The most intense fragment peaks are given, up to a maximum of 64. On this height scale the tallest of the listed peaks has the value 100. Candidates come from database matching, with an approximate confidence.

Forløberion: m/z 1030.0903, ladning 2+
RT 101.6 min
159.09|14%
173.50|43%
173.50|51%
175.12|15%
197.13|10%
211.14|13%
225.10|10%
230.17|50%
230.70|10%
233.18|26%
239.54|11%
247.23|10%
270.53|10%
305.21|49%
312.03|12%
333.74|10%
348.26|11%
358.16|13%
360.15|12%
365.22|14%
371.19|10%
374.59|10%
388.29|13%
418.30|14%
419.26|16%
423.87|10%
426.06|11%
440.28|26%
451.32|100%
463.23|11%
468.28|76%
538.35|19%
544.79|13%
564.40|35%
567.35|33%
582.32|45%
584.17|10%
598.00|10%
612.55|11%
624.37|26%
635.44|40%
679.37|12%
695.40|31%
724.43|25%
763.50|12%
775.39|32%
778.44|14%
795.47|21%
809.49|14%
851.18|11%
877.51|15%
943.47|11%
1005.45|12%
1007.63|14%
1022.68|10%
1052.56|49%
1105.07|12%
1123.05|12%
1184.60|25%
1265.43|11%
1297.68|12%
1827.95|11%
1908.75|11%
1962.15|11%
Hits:
  [TMTpro]-YVGALEDMLQALK[TMTpro] (0.99)
Mods: a TMTpro tag on the N-terminus and a TMTpro tag on K13
Theoretical neutral mass: 2058.1680 Da
Intensity explained: 39%
Bonds covered: 9 of 12
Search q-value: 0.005
Measured neutral mass: 2058.166 Da
Assignments: y1 (451.32), y2 (564.40), y3 (635.44), y4 (763.50), y6 (1007.63), b1 (468.28), b2 (567.35), b3 (624.37), b4 (695.40), b7 (1052.56), a1 (440.28), internal LED (358.16), internal GALE (371.19), cleaved tag (305.21)

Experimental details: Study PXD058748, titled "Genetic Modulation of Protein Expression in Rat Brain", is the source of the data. The origin of the sample is Rattus norvegicus. Sample conditions: material: whole brain. Digestion: trypsin. Fragmentation by HCD; spectra measured on Orbitrap Fusion.